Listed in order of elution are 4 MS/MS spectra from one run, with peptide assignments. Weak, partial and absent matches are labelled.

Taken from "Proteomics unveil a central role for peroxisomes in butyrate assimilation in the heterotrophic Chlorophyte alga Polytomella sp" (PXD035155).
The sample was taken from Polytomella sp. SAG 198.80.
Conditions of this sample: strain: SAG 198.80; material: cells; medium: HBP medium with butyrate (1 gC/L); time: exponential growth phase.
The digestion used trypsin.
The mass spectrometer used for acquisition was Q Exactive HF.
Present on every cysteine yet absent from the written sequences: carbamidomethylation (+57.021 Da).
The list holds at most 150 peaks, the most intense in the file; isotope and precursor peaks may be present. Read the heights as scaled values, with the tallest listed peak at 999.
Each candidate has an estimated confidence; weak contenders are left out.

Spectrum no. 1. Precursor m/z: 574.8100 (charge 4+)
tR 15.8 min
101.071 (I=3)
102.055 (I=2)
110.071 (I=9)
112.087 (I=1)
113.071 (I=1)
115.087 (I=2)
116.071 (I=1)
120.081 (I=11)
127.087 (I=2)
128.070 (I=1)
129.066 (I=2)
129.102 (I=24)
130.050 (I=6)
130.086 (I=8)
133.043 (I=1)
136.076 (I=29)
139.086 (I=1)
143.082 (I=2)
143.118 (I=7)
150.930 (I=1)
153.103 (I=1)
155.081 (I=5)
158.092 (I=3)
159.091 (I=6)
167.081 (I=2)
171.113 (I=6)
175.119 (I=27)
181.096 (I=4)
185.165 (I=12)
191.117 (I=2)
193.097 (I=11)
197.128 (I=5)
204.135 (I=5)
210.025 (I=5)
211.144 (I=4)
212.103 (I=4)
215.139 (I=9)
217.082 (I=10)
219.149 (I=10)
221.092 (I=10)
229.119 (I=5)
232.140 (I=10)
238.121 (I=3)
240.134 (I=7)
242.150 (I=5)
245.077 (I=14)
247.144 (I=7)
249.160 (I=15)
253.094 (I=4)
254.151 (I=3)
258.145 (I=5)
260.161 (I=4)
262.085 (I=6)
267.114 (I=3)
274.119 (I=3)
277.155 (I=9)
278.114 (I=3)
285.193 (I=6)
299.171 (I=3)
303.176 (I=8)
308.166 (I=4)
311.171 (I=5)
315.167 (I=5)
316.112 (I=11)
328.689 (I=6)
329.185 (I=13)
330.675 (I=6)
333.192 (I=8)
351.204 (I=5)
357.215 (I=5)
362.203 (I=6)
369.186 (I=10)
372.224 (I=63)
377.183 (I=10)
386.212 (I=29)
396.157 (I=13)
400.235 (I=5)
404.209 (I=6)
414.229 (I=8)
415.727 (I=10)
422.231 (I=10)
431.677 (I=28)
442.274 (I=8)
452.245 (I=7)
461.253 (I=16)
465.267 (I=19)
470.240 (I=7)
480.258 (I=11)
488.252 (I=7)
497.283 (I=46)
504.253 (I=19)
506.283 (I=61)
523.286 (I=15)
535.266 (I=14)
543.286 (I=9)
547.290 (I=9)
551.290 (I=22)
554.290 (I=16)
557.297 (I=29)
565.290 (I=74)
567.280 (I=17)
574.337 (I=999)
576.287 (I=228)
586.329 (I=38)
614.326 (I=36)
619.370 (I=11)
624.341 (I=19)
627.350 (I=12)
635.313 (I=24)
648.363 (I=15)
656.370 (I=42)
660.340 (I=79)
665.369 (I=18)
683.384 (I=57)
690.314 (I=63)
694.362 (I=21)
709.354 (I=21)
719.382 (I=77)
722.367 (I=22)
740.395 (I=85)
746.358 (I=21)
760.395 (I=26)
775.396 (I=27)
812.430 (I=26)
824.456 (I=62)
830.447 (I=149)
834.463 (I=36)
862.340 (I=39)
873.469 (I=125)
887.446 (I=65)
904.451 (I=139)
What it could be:
- VKRPNDYNAAVAGSLGPTVPNR: fairly confident, 90%
Annotation: 175.119 y1, 386.212 y3, 586.329 y5, 683.384 y6, 740.395 y7, 873.469 b7, 565.290 b10^2, 722.367 b14^2, 158.092 y1-NH3, 369.186 y3-NH3, 665.369 y6-H2O, 333.192 y6-H2O^2, 211.144 b2-NH3, 240.134 internal GSL-H2O, 242.150 internal AAV, 258.145 internal GSL, 299.171 internal AVAG, 311.171 internal VPN, 315.167 internal VAGS, 112.087 imm R-NH3, 136.076 imm Y

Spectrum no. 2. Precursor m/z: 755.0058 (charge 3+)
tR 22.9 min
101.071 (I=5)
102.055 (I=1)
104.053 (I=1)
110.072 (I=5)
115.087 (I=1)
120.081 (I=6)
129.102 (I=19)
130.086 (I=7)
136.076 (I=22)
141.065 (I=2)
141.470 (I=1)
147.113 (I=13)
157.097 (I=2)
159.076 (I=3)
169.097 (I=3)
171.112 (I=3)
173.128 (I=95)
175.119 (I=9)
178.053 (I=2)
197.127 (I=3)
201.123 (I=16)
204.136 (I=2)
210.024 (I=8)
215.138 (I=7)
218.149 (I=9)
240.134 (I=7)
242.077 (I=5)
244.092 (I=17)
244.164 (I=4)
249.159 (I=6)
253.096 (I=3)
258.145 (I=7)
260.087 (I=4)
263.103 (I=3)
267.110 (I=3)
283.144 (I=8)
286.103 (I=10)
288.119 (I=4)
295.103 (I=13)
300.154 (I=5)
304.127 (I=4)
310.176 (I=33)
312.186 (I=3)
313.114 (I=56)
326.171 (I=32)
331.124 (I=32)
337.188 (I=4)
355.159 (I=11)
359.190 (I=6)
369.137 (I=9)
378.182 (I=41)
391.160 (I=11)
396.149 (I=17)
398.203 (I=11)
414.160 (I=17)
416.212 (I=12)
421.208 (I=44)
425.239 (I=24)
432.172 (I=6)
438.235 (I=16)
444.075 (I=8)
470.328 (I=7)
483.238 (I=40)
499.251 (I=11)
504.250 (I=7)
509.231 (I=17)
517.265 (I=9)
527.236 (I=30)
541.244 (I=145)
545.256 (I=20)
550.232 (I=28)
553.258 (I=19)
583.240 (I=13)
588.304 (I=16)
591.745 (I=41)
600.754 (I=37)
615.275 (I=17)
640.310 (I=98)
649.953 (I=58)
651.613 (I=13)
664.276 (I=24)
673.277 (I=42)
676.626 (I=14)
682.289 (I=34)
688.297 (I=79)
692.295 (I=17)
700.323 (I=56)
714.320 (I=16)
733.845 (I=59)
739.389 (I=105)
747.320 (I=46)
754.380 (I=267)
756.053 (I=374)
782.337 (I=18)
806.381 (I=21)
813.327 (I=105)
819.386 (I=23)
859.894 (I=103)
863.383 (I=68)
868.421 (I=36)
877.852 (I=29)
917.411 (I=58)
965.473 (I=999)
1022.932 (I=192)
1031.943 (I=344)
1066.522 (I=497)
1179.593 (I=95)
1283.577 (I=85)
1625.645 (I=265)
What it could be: not identified
Part of the spectrum fits: ADGSITPEVVYCAK/2 at m/z 755.37, with 147.113 y1, 218.149 y2, 244.092 b3, 331.124 b4, 378.182 y3, 541.244 y4, 545.256 b6, 640.310 y5, 868.421 y7, 965.473 y8, 1066.522 y9

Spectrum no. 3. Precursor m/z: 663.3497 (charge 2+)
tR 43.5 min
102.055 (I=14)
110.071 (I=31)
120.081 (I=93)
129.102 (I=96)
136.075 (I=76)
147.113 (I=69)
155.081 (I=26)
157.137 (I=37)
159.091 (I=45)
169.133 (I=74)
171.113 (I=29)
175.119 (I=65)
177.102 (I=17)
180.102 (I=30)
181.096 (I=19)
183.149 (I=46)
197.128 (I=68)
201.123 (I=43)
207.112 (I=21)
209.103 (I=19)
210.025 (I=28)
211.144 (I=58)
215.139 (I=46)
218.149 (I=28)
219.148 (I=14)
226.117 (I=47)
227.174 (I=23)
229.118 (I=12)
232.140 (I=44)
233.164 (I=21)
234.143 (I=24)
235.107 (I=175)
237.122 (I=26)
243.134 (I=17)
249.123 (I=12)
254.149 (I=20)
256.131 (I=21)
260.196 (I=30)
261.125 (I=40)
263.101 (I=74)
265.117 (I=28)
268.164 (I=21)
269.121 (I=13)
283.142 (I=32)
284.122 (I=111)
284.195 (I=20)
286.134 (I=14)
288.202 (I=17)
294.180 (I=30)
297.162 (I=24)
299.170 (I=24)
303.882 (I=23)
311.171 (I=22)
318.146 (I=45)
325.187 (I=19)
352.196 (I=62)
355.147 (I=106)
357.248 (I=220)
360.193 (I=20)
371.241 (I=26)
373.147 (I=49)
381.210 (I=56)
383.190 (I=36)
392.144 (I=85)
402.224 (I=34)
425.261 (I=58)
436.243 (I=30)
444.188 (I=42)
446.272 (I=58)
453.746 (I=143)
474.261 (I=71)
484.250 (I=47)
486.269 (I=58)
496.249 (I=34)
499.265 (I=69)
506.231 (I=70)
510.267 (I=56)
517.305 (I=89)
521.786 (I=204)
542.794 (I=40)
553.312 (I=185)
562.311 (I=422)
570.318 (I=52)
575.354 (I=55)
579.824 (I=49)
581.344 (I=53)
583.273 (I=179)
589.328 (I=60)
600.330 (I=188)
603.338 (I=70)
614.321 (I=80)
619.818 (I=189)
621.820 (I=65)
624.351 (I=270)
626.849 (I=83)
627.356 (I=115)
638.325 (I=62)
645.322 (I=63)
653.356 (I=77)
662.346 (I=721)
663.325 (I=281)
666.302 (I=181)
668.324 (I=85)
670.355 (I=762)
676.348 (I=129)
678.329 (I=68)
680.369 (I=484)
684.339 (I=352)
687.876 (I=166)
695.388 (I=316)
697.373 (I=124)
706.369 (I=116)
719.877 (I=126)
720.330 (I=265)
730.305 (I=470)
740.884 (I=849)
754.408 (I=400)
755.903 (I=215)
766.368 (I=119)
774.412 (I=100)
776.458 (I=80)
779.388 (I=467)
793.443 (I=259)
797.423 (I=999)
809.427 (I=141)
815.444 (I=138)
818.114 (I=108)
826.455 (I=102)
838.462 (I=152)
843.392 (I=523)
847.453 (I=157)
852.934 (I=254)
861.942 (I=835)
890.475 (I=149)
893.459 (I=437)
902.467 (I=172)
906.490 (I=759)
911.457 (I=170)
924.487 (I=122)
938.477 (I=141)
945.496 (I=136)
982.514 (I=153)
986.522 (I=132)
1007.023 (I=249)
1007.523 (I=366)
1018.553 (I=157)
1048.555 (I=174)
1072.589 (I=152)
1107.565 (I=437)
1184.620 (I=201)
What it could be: no confident match

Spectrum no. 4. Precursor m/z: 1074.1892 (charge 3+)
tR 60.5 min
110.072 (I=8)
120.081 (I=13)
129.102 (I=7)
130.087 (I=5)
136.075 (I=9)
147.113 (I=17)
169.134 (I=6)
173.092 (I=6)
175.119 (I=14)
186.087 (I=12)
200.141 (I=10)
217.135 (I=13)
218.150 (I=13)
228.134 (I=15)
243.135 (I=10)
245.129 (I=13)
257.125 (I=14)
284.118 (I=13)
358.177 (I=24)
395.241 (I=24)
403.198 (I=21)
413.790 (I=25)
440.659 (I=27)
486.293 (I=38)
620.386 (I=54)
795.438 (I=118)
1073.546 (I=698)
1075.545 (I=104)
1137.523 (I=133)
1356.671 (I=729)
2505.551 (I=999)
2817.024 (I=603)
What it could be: not identified